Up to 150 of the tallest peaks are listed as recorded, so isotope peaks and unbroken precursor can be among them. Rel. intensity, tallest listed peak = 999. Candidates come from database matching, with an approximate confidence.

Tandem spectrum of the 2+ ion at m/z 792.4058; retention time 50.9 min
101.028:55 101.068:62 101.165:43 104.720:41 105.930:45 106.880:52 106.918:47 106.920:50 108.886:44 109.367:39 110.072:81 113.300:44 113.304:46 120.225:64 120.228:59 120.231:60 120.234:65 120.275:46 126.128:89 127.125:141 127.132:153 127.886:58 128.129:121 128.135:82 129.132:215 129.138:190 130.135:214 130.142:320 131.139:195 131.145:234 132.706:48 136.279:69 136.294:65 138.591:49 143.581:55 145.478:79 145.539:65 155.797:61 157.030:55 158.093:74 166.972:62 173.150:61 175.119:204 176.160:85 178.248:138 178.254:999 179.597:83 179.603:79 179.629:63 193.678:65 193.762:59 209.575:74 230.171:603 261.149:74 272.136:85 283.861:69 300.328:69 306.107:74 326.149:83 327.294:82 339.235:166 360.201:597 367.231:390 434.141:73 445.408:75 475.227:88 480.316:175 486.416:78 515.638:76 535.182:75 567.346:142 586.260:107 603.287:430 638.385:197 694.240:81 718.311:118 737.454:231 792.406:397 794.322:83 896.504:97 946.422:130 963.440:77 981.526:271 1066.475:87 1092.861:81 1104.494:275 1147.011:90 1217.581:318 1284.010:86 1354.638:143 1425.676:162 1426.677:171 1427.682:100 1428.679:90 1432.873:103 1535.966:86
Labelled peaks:
ion	m/z
y1	175.119
y3	360.201
y4	475.227
y5	603.287
y6	718.311
y8	946.422
y10	1104.494
y11	1217.581
b1	367.231
b2	480.316
b3	567.346
b4	638.385
b5	737.454
b7	981.526
y1-17	158.093
y2-17	272.136
y5-17	586.260
a1	339.235
parent^2	792.406
imm H	110.072
cleaved tag	230.171
tag reporter	126.128
tag reporter	127.125
tag reporter	127.132
tag reporter	128.129
tag reporter	128.135
tag reporter	129.132
tag reporter	129.138
tag reporter	130.135
tag reporter	130.142
tag reporter	131.139
tag reporter	131.145
Top hit: [+229.1629]-HLSAVEDQDANR, 0.99
Precursor mass error: +4.3 ppm
Bonds covered: 10 of 11
From protein: Translation initiation factor IF-2 (infB, Q24UI6)
Organism: Desulfitobacterium hafniense
Observed mass: 1582.797 Da
Order taken from the database: A10-N11

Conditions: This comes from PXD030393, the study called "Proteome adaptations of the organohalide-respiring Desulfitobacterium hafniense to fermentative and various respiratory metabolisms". Sample organism: Desulfitobacterium hafniense DCB-2. Sample conditions: strain: DCB-2; material: cells; extract: OFF-Gel peptide fraction; fraction: 02. Protease: trypsin. The measurements used Orbitrap Fusion Lumos as the mass spectrometer and HCD for fragmentation.